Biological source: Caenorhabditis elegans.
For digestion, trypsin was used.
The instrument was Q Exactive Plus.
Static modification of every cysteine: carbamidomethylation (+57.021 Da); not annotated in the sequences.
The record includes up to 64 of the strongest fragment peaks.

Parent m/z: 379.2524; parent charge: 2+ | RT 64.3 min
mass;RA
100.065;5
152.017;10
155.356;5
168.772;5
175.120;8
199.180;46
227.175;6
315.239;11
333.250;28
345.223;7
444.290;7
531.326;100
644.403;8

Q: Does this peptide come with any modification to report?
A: No modification to report.

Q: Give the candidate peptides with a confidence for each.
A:
1. LISVLGR (near certain)

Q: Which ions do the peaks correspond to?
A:
- y1, 175.120
- a2, 199.180
- b2, 227.175
- y3, 345.223
- y4, 444.290
- y5, 531.326
- y6, 644.403

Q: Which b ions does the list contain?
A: b2.